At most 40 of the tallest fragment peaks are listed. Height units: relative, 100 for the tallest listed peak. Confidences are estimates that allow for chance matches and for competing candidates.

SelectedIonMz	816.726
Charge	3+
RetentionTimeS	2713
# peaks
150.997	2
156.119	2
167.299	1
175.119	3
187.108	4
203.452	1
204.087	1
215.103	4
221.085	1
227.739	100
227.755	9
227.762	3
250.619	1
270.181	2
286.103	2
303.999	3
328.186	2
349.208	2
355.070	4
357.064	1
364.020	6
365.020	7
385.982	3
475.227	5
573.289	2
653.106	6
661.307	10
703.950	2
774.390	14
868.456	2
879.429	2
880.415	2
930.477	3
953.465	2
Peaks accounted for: 175.12 is y1; 475.23 is y4; 661.31 is y5; 774.39 is y6; 930.48 is y8; 215.10 is b2; 328.19 is b3; 868.46 is b9; 187.11 is a2; 270.18 is internal VLG
Top candidate: DVLGQAQGVLFDC[Carbamidomethyl]DGVLWNGER
Confidence in the match: highly likely, 90%
Alternative assignments: none
Modifications: carbamidomethylation on C13; Bonds covered: 8 of 21; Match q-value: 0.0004; Precursor neutral mass: 2447.156 Da; Order taken from the database: D1-V2, G4-V9, L10-D14, G15-V16, N19-E21

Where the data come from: Digested with trypsin. Dissociation method: HCD.